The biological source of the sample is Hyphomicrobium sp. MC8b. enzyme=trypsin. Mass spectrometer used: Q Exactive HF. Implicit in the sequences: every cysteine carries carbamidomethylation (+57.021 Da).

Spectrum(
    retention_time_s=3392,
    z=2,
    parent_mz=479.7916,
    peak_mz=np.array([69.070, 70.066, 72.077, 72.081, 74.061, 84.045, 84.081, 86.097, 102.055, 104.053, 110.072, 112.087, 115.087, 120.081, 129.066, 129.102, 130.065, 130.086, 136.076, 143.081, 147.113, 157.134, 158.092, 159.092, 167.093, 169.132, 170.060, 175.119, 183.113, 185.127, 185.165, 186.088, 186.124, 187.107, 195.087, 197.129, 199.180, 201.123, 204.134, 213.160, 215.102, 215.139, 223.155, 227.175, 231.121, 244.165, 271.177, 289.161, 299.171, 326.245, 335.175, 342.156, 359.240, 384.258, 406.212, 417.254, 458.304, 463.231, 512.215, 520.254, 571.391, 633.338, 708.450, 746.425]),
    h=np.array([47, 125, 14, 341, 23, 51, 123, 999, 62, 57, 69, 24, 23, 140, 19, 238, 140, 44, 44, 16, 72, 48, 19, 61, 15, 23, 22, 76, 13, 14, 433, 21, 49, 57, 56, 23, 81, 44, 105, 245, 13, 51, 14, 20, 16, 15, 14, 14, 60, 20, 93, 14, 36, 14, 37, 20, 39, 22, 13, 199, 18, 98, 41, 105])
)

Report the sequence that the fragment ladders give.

Neutral precursor mass: 957.569 Da, from m/z 479.7916 at charge 2+.

For the y series, read from the C-terminus and start from water plus a proton (19.018):
y1 147.113: +128.095 = K
y2 204.134: +57.021 = G
y3 335.175: +131.041 = M
y4 406.212: +71.037 = A
y5 463.231: +57.019 = G
y6 520.254: +57.023 = G
y7 633.338: +113.084 = L/I
y8 746.425: +113.087 = L/I
Whole peptide (MH+) minus the last y ion: 212.15 = a gap that could be L/I + V

b-ion series, N-terminus onward, starting at 1.007 (a proton):
b2 213.160: +212.153 = a gap that could be L/I + V
b3 326.245: +113.085 = L/I

Combined: <gap 212.153>LLGGAMGK. These steps give only the mass of each gap. I and L are not distinguished.

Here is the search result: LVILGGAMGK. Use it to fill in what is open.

The gap of 212.153 is LV, calculated 212.152.
Peptide mass: 957.568 Da (calculated).

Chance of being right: 99%
What each peak is: 86.097 -> immonium L/I, 185.165 -> a2, 72.081 -> immonium V, 213.160 -> b2, 129.102 -> y1-18, 520.254 -> y6, 84.081 -> immonium K-17, 746.425 -> y8, 204.134 -> y2, 633.338 -> y7, 335.175 -> y3, 199.180 -> int IL-28, 147.113 -> y1, 299.171 -> int LGGA, 187.107 -> y2-17, 104.053 -> immonium M, 186.124 -> y2-18, 130.086 -> y1-17, 406.212 -> y4, 463.231 -> y5, 186.088 -> int GGA, 326.245 -> b3, 227.175 -> int IL, 129.066 -> int GA